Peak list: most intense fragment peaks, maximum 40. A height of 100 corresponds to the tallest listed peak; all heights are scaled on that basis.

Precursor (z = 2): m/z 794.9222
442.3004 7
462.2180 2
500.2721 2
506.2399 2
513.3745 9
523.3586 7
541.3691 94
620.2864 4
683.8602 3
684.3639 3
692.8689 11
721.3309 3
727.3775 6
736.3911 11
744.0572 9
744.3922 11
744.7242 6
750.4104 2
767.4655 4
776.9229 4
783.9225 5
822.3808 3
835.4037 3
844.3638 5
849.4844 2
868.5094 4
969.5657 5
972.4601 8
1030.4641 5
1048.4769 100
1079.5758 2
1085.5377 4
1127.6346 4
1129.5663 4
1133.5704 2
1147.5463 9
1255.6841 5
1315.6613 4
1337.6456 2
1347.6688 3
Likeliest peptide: KISIVPETTSAQESV [99%]
Modifications: none; Molecular formula: C68H117N17O26; Precursor mass error: -3.6 ppm; Matched intensity: 79%; Measured neutral mass: 1587.830 Da; Residues whose order the peaks leave open: K1-I2, S3-I4, P6-E7, S10-A11
Peak identities:
462.2180,y4
620.2864,y6
721.3309,y7
822.3808,y8
1048.4769,y10
1147.5463,y11
1347.6688,y13
442.3004,b4
541.3691,b5
767.4655,b7
868.5094,b8
969.5657,b9
1127.6346,b11
1255.6841,b12
692.8689,b13++
736.3911,b14++
1030.4641,y10-H2O
523.3586,b5-H2O
683.8602,b13-H2O++
727.3775,b14-H2O++
513.3745,a5
684.3639,b13-H2O++ 13C

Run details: The digestion used trypsin. Fragment spectra were generated by CID and measured on LTQ Orbitrap Velos.